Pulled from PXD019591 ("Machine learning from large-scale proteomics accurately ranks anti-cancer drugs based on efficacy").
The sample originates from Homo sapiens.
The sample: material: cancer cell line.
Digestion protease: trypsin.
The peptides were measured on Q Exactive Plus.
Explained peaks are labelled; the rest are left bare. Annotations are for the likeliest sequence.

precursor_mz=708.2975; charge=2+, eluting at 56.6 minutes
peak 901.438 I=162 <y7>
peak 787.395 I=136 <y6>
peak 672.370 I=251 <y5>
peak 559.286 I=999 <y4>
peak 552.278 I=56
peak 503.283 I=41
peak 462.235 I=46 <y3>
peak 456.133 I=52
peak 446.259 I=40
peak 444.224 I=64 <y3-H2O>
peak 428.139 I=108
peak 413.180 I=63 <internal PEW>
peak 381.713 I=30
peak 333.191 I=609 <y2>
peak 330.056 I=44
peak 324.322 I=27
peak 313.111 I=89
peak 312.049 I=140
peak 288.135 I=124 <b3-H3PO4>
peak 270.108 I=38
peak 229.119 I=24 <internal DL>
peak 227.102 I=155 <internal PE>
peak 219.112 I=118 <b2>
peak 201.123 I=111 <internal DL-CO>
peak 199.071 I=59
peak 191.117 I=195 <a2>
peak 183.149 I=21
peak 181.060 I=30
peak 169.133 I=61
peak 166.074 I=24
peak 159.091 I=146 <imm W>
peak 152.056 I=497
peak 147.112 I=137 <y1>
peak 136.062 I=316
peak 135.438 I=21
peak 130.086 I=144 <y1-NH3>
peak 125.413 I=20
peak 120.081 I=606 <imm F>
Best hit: FAS[Phospho]ENDLPEWK (prob. 0.99)
Modified residues: phosphorylation on S3
Molecular formula: C61H87N14O23P
Precursor mass error: -0.1 ppm
Share of listed intensity explained: 70%
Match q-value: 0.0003
From protein: Ran-specific GTPase-activating protein (RANBP1, P43487)
Species: Homo sapiens
Residues the ladder does not order: F1-A2, S3-E4